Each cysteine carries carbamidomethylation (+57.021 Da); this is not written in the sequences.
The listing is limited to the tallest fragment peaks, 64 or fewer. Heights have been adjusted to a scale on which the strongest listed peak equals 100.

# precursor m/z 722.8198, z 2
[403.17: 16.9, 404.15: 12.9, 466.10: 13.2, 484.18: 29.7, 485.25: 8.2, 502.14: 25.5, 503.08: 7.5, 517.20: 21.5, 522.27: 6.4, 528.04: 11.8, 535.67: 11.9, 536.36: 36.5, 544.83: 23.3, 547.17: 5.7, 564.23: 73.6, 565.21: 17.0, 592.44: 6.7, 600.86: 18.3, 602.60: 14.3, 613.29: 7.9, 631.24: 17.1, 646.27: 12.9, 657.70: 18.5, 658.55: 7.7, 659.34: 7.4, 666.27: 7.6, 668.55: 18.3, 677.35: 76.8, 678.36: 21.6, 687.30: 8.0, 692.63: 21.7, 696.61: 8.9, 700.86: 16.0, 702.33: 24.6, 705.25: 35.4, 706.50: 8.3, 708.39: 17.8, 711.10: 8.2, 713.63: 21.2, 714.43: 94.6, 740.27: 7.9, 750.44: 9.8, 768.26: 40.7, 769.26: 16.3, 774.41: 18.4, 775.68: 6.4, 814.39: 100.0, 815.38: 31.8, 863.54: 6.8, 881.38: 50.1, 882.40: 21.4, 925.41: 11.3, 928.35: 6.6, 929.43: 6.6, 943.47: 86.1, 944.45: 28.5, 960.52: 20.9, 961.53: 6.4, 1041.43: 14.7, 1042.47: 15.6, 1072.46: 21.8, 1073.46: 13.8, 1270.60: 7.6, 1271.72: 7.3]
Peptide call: [-17.0265]-CTKEEHLCTQR, probability 99%
Molecular formula: C57H93N19O21S2 | Calculated monoisotopic mass: 1443.6235 Da | Error: +1.1 ppm | Matched intensity: 55% | Residues the ladder does not order: C1-T2, T9-Q10
What each peak is:
- y(6), 814.39
- y(7), 943.47
- y(5), 677.35
- y(4), 564.23
- b(7), 881.38
- b(6), 768.26
- y(6) isotope, 815.38
- b(4)-H2O, 484.18
- y(7) isotope, 944.45
- b(4), 502.14
- y(8), 1072.46
- y(5) isotope, 678.36
- b(7) isotope, 882.40
- y(9)(2+), 600.86
- b(5), 631.24
- y(4) isotope, 565.21
- b(6) isotope, 769.26
- b(8), 1041.43
- y(8) isotope, 1073.46
- y(7)-H2O, 925.41
- b(5)-H2O, 613.29
- a(6), 740.27
- b(10), 1270.60
- b(4) isotope, 503.08
- b(10) isotope, 1271.72
- y(4)-NH3, 547.17

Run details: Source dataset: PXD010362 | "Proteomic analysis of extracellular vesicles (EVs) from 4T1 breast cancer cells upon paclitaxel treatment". Taxonomy: Mus musculus. Recorded for this sample: strain: 4T1; material: extracellular vesicles; treatment: vehicle (cremophor); time: 72 h; medium: EV-depleted medium with 5% FBS. The mass spectrometer used for acquisition was LTQ Orbitrap Elite. Fragments were measured at unit resolution, so match them within 0.5 m/z.